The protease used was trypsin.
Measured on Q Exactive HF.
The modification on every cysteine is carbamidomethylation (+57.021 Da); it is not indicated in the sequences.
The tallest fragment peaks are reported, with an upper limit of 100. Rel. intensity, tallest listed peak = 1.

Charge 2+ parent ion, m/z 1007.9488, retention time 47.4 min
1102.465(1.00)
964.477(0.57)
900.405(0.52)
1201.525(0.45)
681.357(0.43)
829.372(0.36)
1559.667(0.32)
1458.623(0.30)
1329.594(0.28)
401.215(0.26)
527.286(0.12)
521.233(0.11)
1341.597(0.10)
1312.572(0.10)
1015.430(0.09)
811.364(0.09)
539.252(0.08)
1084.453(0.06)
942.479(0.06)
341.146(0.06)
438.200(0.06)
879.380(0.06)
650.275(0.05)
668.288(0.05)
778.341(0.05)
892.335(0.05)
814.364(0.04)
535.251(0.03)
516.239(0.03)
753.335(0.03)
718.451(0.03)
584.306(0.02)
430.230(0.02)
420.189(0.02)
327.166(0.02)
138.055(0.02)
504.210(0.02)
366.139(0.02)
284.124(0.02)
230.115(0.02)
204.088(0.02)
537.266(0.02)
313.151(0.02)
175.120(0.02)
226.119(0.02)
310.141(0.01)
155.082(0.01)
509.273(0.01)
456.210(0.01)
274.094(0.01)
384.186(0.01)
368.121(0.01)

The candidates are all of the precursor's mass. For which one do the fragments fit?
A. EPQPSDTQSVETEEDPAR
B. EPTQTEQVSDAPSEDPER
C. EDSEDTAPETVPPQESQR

B, sequence EPTQTEQVSDAPSEDPER. The b and y ions that match come to 2 for A, 13 for B and 1 for C.

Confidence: 99%
Peaks accounted for: 175.120 -> y1+, 401.215 -> y3+, 516.239 -> y4+, 829.372 -> y7+, 900.405 -> y8+, 1015.430 -> y9+, 1102.465 -> y10+, 1201.525 -> y11+, 1329.594 -> y12+, 1458.623 -> y13+, 1559.667 -> y14+, 456.210 -> b4+, 814.364 -> b7+, 384.186 -> y3-NH3+, 811.364 -> y7-H2O+, 1084.453 -> y10-H2O+, 1312.572 -> y12-NH3+, 310.141 -> b3-H2O+, 438.200 -> b4-H2O+, 539.252 -> b5-H2O+, 668.288 -> b6-H2O+, 230.115 -> int TQ, 284.124 -> int DAP, 327.166 -> int PTQ